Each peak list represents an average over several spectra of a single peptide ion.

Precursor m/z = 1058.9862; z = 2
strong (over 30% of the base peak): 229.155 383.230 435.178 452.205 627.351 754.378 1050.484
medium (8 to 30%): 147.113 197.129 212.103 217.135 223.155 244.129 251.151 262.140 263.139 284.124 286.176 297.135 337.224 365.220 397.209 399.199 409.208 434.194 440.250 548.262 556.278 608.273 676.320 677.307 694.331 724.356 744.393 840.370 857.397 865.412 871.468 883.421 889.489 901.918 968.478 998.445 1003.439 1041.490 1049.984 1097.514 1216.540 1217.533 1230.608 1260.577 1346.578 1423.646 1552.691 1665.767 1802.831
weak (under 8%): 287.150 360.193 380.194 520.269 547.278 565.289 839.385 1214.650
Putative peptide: QWHLEYYVDEPTFFDK (confident, 99%)
Share of listed intensity explained: 63% | Backbone bonds with an ion: 13 of 15 | Protein match: Protease 4 (sppA, P08395) | Location: 544-559 | Order not fixed by the main ion series: Q1-W2, P11-T12
Assigned peaks: 147.113 is y1; 223.155 is int. HL-CO; 244.129 is y2-H2O; 251.151 is int. HL; 262.140 is y2; 263.139 is int. YV; 287.150 is a2; 297.135 is b2-H2O; 380.194 is int. HLE; 409.208 is y3; 434.194 is b3-H2O; 435.178 is b3-NH3; 452.205 is b3; 547.278 is b4-H2O; 548.262 is b4-NH3; 556.278 is y4; 565.289 is b4; 608.273 is int. PTFFD; 676.320 is b5-H2O; 677.307 is b5-NH3; 694.331 is b5; 754.378 is y6; 839.385 is b6-H2O; 840.370 is b6-NH3; 857.397 is b6; 865.412 is y7-H2O; 883.421 is y7; 901.918 is y14++; 998.445 is y8; 1003.439 is b7-NH3; 1049.984 is parent-H2O++; 1050.484 is parent-NH3++; 1097.514 is y9; 1216.540 is b9-H2O; 1217.533 is b9-NH3; 1260.577 is y10; 1346.578 is b10-NH3; 1423.646 is y11; 1552.691 is y12; 1665.767 is y13; 1802.831 is y14

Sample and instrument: The sample is from Escherichia coli. MS/MS fragmentation: HCD.